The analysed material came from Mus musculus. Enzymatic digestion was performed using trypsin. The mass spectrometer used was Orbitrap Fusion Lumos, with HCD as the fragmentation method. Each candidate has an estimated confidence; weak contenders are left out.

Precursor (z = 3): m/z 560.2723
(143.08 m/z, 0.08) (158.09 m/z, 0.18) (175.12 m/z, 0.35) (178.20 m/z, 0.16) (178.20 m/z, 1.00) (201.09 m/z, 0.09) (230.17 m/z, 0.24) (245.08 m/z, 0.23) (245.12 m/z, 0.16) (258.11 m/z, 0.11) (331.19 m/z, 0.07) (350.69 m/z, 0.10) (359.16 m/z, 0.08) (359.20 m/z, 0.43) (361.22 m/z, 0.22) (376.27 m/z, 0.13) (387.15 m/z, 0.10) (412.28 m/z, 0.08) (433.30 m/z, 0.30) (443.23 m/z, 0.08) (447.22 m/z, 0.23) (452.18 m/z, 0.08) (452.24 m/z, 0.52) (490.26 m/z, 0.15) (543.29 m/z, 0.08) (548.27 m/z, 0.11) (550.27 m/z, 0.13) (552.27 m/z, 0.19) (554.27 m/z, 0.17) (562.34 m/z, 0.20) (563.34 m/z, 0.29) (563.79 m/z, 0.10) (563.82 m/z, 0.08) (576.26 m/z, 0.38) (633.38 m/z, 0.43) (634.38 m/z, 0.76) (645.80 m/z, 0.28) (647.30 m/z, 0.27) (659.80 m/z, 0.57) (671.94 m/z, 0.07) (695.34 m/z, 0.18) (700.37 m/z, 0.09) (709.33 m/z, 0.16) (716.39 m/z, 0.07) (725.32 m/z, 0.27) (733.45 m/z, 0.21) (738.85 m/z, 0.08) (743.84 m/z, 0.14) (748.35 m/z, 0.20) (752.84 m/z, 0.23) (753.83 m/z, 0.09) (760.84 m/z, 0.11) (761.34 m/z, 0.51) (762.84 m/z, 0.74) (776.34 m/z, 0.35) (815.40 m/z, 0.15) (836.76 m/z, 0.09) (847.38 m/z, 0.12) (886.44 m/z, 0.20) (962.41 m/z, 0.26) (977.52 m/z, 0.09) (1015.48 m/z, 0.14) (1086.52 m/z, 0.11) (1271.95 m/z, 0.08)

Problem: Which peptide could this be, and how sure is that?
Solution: (+229.16)-GC(+57.02)EAEADRAEVSR, probability 0.99

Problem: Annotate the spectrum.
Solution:
y1-NH3	158.09
y1	175.12
int EA	201.09
cleaved tag	230.17
y2-NH3	245.12
y6-NH3^2	350.69
y6^2	359.20
y3	361.22
int AEAD	387.15
y8-H2O^2	443.23
b2	447.22
y8^2	452.24
y4	490.26
y5-H2O	543.29
a3	548.27
y10^2	552.27
prec-H2O^3	554.27
b3	576.26
b4	647.30
b10^2	659.80
y6-NH3	700.37
b11^2	709.33
b12-H2O^2	743.84
a5	748.35
b12^2	752.84
b5	776.34
y7-NH3	815.40
b6	847.38
y8-NH3	886.44
b7	962.41
y9-NH3	1015.48
y10-NH3	1086.52

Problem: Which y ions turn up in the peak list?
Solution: y1, y3, y4, y6, y8 and y10.

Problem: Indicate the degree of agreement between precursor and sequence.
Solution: Expected m/z 560.2721; deviation +0.4 ppm.

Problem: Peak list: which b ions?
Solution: b2, b3, b4, b5, b6, b7, b10, b11 and b12.

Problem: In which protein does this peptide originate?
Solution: RRP12-like protein (Rrp12, Q6P5B0), residues 673 to 685.